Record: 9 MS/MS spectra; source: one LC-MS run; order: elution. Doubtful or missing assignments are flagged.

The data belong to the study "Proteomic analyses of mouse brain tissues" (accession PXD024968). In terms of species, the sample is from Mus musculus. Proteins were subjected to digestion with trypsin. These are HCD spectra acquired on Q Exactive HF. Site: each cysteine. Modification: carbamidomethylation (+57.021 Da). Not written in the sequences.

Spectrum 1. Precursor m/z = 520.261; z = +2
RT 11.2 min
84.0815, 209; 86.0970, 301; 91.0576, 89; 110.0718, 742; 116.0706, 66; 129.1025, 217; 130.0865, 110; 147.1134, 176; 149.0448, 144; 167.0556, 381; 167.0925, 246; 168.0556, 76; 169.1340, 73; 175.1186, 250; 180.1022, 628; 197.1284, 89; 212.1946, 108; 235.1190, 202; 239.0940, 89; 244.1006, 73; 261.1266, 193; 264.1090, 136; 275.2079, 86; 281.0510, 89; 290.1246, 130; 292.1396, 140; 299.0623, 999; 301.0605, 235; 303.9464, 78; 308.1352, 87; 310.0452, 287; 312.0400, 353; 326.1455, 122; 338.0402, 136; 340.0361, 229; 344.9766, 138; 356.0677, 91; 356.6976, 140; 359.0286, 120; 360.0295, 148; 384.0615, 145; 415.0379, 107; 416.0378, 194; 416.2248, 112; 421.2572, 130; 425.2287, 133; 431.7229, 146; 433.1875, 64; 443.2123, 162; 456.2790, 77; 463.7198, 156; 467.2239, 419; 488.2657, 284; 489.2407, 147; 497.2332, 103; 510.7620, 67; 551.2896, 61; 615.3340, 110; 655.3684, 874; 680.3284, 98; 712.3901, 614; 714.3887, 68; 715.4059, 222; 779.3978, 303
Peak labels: 84.0815 -> immonium K-NH3; 86.0970 -> immonium L/I; 129.1025 -> y1-H2O; 130.0865 -> y1-NH3; 147.1134 -> y1; 197.1284 -> b2-CH4SO; 261.1266 -> b2; 275.2079 -> y2; 431.7229 -> y7-CH4SO 2+; 463.7198 -> y7 2+; 488.2657 -> p-CH4SO 2+; 489.2407 -> b4; 551.2896 -> y4; 680.3284 -> y5; 779.3978 -> y6
Suggested sequence: LM(ox)VEM(ox)EKK
Estimated confidence: 0.90
Share of listed intensity explained: 20% | Bonds covered: 6 of 7 | Organism: Mus musculus

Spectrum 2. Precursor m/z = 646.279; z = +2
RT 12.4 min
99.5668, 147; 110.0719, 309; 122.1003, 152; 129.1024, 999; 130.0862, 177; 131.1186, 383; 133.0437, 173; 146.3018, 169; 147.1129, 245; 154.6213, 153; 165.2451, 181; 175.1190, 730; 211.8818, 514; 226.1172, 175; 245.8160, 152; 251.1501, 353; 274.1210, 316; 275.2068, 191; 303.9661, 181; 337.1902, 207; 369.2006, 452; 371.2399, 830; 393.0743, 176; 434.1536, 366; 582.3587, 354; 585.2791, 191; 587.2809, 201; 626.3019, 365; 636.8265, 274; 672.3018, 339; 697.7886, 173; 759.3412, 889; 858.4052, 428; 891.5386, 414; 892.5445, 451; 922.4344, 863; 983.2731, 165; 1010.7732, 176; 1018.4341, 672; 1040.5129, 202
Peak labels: 110.0719 -> immonium H; 133.0437 -> immonium C(cam); 175.1190 -> y1; 274.1210 -> b2; 369.2006 -> y3; 434.1536 -> b3; 585.2791 -> y5; 672.3018 -> y6; 759.3412 -> y7; 858.4052 -> y8; 1018.4341 -> y9
Suggested sequence: LCCVSSTDHGR
Estimated confidence: 0.99
Share of listed intensity explained: 35% | Bonds covered: 7 of 10 | Organism: Mus musculus

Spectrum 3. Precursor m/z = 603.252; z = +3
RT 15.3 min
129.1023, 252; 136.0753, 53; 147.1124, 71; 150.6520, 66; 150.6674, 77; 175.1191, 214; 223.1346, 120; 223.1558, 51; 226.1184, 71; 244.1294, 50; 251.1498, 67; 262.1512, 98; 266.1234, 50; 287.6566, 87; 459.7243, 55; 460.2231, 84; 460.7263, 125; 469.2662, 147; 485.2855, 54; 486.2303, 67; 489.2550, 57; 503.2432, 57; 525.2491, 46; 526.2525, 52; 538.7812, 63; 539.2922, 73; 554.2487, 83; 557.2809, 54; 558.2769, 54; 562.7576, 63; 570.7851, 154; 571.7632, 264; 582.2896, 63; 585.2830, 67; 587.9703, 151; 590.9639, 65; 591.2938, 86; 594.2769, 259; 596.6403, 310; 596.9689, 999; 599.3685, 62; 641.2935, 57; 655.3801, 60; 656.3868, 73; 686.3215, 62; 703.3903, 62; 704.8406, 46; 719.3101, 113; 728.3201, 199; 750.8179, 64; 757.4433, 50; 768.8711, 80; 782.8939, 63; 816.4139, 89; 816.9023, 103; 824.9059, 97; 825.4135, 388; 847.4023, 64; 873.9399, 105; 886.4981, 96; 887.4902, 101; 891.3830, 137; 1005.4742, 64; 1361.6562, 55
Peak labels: 136.0753 -> immonium Y; 175.1191 -> y1; 226.1184 -> b2-H2O; 244.1294 -> b2; 262.1512 -> y2; 641.2935 -> y5; 728.3201 -> y6; 891.3830 -> y7
Suggested sequence: DKMM(ox)NGSHYSYSESR
Estimated confidence: 0.50
Alternatives: DKM(ox)MNGSHYSYSESR (prob. 0.35)
The doubt is over which residue is modified.
Organism: Mus musculus
Another precursor seems to contribute: EASAKDDQWR [z=2] - 489.2550 -> y3; 719.3101 -> y5; 847.4023 -> y6; 1005.4742 -> y8

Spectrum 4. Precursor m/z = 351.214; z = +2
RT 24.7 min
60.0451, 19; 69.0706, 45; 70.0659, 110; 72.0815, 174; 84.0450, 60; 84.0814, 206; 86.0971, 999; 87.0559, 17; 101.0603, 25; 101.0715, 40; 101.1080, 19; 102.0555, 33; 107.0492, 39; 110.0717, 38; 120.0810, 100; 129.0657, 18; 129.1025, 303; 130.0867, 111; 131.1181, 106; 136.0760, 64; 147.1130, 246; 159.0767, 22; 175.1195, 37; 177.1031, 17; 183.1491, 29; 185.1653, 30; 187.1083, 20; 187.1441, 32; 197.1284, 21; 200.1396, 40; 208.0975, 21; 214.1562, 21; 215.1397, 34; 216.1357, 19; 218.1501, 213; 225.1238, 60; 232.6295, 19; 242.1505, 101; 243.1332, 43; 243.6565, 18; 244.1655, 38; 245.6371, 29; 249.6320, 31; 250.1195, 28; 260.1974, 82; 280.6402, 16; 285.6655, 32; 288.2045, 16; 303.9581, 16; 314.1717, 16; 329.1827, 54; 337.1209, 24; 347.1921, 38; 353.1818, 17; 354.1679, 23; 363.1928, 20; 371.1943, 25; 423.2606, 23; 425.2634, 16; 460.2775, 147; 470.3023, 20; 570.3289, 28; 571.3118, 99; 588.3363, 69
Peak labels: 72.0815 -> immonium V; 84.0450 -> immonium E-H2O; 84.0814 -> immonium K-NH3; 86.0971 -> immonium L/I; 101.1080 -> immonium K; 102.0555 -> immonium E; 129.1025 -> y1-H2O; 130.0867 -> y1-NH3; 147.1130 -> y1; 200.1396 -> y2-H2O; 214.1562 -> a3; 215.1397 -> internal LE-CO; 218.1501 -> y2; 225.1238 -> internal LE-H2O; 242.1505 -> b3; 243.1332 -> internal LE; 314.1717 -> internal ALE; 329.1827 -> y3-H2O; 347.1921 -> y3; 460.2775 -> y4
Suggested sequence: VAALEAK
Estimated confidence: 0.95
Share of listed intensity explained: 65% | Bonds covered: 4 of 6

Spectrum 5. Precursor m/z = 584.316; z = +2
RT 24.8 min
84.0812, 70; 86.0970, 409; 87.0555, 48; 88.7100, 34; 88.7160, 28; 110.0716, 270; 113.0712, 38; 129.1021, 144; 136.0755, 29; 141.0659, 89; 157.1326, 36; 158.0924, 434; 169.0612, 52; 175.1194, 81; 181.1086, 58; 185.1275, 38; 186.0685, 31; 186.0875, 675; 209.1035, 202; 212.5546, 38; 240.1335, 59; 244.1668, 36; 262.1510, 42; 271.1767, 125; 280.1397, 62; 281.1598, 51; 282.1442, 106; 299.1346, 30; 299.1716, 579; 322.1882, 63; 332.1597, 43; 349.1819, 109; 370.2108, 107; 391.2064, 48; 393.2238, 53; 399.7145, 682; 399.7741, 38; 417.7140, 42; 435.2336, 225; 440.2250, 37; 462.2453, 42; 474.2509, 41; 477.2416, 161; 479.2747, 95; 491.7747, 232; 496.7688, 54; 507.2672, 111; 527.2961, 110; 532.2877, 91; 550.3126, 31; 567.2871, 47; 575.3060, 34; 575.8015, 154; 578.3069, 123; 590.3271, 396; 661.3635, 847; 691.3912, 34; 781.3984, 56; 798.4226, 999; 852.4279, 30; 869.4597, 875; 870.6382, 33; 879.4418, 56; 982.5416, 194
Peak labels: 86.0970 -> immonium L/I; 87.0555 -> a1; 110.0716 -> immonium H; 157.1326 -> internal AL-CO; 158.0924 -> a2; 169.0612 -> b2-NH3; 175.1194 -> y1; 181.1086 -> internal AH-CO; 185.1275 -> internal AL; 186.0875 -> b2; 209.1035 -> internal AH; 262.1510 -> y2; 271.1767 -> a3; 280.1397 -> internal AHA; 281.1598 -> b3-H2O; 282.1442 -> b3-NH3; 299.1716 -> b3; 322.1882 -> internal LAH; 332.1597 -> y3-NH3; 349.1819 -> y3; 370.2108 -> b4; 393.2238 -> internal ALAH; 399.7145 -> y7 2+; 435.2336 -> y8 2+; 477.2416 -> y4; 479.2747 -> a5; 491.7747 -> y9 2+; 507.2672 -> b5; 527.2961 -> y10 2+; 550.3126 -> a6; 575.3060 -> p-H2O 2+; 575.8015 -> p-NH3 2+; 578.3069 -> b6; 590.3271 -> y5; 661.3635 -> y6; 691.3912 -> b7; 781.3984 -> y7-NH3; 798.4226 -> y7; 852.4279 -> y8-NH3; 869.4597 -> y8; 982.5416 -> y9
Suggested sequence: NALAHALQSSR
Estimated confidence: 0.99
Share of listed intensity explained: 89% | Bonds covered: 10 of 10

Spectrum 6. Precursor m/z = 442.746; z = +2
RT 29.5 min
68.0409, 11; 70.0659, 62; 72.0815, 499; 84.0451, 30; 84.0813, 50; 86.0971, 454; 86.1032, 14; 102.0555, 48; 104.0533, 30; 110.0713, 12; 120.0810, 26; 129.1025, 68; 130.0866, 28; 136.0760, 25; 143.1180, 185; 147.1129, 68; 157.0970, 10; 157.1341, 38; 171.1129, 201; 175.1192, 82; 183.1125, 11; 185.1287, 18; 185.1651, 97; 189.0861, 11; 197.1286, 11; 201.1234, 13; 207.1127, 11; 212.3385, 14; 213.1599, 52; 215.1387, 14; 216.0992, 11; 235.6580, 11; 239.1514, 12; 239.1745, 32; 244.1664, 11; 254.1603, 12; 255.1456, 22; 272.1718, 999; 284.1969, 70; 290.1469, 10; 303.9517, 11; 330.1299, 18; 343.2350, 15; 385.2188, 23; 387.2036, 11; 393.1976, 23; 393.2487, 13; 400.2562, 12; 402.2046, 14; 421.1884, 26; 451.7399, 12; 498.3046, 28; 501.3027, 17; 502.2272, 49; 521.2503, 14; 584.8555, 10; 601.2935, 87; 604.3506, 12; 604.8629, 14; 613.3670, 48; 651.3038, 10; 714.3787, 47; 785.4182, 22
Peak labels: 70.0659 -> immonium P; 72.0815 -> immonium V; 86.0971 -> immonium L/I; 143.1180 -> a2; 157.1341 -> internal AI-CO; 171.1129 -> b2; 175.1192 -> y1; 185.1287 -> internal AI; 185.1651 -> internal IV-CO; 213.1599 -> internal IV; 254.1603 -> y2-H2O; 255.1456 -> y2-NH3; 272.1718 -> y2; 284.1969 -> b3; 330.1299 -> internal VDD; 502.2272 -> y4; 601.2935 -> y5; 714.3787 -> y6; 785.4182 -> y7
Suggested sequence: VAIVDDPR
Estimated confidence: 0.99
Share of listed intensity explained: 77% | Bonds covered: 6 of 7 | Organism: Mus musculus

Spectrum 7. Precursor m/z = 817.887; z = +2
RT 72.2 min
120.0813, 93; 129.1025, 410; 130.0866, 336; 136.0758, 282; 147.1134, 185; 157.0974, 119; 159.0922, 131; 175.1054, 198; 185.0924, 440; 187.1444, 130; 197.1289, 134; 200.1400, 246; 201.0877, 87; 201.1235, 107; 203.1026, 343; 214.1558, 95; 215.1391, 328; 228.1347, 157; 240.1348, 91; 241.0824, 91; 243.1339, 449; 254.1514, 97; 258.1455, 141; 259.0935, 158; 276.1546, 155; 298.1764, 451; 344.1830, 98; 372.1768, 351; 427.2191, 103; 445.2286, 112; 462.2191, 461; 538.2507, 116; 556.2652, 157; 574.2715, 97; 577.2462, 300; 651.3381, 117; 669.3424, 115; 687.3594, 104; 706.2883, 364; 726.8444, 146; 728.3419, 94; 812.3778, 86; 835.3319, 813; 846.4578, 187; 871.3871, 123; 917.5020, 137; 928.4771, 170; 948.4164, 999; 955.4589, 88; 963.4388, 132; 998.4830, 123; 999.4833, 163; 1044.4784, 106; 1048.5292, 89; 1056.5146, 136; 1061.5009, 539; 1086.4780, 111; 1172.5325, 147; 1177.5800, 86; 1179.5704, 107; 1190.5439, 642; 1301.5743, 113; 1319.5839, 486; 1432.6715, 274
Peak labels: 129.1025 -> y1-H2O; 130.0866 -> y1-NH3; 147.1134 -> y1; 175.1054 -> a2; 185.0924 -> b2-H2O; 187.1444 -> internal TL-CO; 197.1289 -> internal TL-H2O; 203.1026 -> b2; 215.1391 -> internal TL; 241.0824 -> internal EE-H2O; 243.1339 -> internal LE; 258.1455 -> y2-H2O; 259.0935 -> internal EE; 276.1546 -> y2; 298.1764 -> b3-H2O; 344.1830 -> internal TLE; 372.1768 -> internal LEE; 427.2191 -> b4-H2O; 445.2286 -> b4; 462.2191 -> y4; 556.2652 -> b5-H2O; 574.2715 -> b5; 577.2462 -> y5; 669.3424 -> b6-H2O; 687.3594 -> b6; 706.2883 -> y6; 835.3319 -> y7; 948.4164 -> y8; 1044.4784 -> y9-NH3; 1061.5009 -> y9; 1172.5325 -> y10-H2O; 1190.5439 -> y10; 1301.5743 -> y11-H2O; 1319.5839 -> y11; 1432.6715 -> y12
Suggested sequence: TTLEELLEEDGEEK
Estimated confidence: 0.99
Share of listed intensity explained: 74% | Bonds covered: 11 of 13 | Organism: Mus musculus

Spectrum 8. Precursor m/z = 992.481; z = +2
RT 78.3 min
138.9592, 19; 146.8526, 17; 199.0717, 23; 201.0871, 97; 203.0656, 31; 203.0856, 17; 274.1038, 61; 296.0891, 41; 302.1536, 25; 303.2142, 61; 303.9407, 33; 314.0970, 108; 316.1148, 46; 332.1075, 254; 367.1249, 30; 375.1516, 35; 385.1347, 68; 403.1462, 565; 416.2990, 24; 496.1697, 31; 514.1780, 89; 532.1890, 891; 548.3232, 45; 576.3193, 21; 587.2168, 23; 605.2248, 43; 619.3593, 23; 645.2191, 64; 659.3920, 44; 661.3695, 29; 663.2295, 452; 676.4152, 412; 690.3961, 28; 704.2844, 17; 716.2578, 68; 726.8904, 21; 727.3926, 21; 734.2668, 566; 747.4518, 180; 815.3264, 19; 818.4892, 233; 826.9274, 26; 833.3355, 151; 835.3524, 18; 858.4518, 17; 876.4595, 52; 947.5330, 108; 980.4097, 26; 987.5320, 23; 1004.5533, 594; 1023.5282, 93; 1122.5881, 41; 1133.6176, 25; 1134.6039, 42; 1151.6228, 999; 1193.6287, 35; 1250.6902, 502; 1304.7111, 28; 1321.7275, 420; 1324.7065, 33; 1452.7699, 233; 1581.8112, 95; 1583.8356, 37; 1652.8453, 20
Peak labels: 199.0717 -> b2-H2O; 201.0871 -> internal AE; 203.0656 -> internal SD; 203.0856 -> internal MA; 274.1038 -> internal SDA; 302.1536 -> internal MAV; 303.2142 -> y2; 314.0970 -> b3-H2O; 316.1148 -> internal DAE; 332.1075 -> b3; 375.1516 -> a4; 385.1347 -> b4-H2O; 403.1462 -> b4; 416.2990 -> y3; 514.1780 -> b5-H2O; 532.1890 -> b5; 576.3193 -> y10 2+; 645.2191 -> b6-H2O; 659.3920 -> y5-NH3; 661.3695 -> y12 2+; 663.2295 -> b6; 676.4152 -> y5; 716.2578 -> b7-H2O; 726.8904 -> y13 2+; 727.3926 -> y13 2+ 13C; 734.2668 -> b7; 747.4518 -> y6; 815.3264 -> b8-H2O; 818.4892 -> y7; 826.9274 -> y15 2+; 833.3355 -> b8; 947.5330 -> y8; 980.4097 -> b9; 987.5320 -> y9-NH3; 1004.5533 -> y9; 1133.6176 -> y10-H2O; 1134.6039 -> y10-NH3; 1151.6228 -> y10; 1250.6902 -> y11; 1304.7111 -> y12-NH3; 1321.7275 -> y12; 1452.7699 -> y13; 1581.8112 -> y14; 1652.8453 -> y15
Suggested sequence: (ac)-SSDAEMAVFGEAAPYLRK
Estimated confidence: 0.99
Share of listed intensity explained: 92% | Bonds covered: 13 of 17

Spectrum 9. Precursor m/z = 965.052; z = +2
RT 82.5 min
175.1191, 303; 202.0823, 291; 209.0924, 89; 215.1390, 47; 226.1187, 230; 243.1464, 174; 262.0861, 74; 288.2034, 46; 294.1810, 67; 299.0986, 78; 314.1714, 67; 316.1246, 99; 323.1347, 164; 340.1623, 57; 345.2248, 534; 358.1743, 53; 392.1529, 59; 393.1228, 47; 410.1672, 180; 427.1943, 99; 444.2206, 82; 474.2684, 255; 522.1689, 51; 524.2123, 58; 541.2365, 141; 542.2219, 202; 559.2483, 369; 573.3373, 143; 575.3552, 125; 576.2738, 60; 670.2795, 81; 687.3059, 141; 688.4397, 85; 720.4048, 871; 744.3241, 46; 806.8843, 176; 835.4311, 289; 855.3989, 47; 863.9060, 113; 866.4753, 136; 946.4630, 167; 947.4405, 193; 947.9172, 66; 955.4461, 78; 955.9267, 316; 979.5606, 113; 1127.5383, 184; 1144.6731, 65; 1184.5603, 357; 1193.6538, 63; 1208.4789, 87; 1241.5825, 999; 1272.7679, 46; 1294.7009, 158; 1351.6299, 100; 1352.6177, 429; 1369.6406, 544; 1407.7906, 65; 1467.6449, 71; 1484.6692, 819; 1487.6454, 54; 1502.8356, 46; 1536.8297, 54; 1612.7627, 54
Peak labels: 215.1390 -> a2; 294.1810 -> y2; 314.1714 -> b3; 575.3552 -> y5; 688.4397 -> y6; 1144.6731 -> y10; 1272.7679 -> y11; 1502.8356 -> y13
Suggested sequence: ELALTEKDIIDLPALFK
Estimated confidence: 0.90
Share of listed intensity explained: 5% | Bonds covered: 7 of 16 | Organism: Mus musculus